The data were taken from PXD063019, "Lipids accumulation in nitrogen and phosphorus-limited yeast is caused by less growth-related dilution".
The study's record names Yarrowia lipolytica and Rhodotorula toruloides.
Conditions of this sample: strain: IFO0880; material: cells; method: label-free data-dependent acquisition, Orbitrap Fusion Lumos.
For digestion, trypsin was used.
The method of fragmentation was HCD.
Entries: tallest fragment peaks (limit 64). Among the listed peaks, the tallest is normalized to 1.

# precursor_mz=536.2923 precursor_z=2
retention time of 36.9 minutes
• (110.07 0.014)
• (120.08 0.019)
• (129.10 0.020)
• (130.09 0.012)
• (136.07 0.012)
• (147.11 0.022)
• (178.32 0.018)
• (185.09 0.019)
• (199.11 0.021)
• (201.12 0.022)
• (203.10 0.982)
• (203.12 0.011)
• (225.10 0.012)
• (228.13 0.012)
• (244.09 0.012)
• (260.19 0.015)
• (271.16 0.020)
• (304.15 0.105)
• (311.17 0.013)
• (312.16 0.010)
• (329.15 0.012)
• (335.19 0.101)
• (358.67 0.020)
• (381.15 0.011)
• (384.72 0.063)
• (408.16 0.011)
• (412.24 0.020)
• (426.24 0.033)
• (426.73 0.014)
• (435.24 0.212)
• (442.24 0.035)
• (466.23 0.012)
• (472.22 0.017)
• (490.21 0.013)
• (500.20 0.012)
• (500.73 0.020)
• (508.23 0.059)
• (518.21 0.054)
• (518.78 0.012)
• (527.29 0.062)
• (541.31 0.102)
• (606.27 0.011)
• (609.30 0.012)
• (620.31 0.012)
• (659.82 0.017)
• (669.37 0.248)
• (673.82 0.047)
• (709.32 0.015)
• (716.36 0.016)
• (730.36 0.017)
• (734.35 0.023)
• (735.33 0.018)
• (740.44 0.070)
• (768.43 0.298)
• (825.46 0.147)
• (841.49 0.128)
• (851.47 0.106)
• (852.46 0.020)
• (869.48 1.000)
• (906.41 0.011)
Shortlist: {"RGDIVQVTPS": "firm, 99%"}
Modified residues: none | Theoretical neutral mass: 1070.5720 Da | Bond coverage: 6 of 9 | Observed mass: 1070.570 Da | Stretches of unproven order: R1-D3, P9-S10
Assignments: 185.09 [y2-H2O]; 199.11 [internal TP]; 201.12 [internal VT]; 203.10 [y2]; 228.13 [internal VQ]; 271.16 [b5(2+)]; 304.15 [y3]; 329.15 [b3]; 335.19 [b6(2+)]; 384.72 [b7(2+)]; 426.24 [b8-H2O(2+)]; 426.73 [b8-NH3(2+)]; 435.24 [b8(2+)]; 442.24 [b4]; 527.29 [precursor-H2O(2+)]; 541.31 [b5]; 669.37 [b6]; 740.44 [a7]; 768.43 [b7]; 841.49 [a8]; 851.47 [b8-H2O]; 852.46 [b8-NH3]; 869.48 [b8]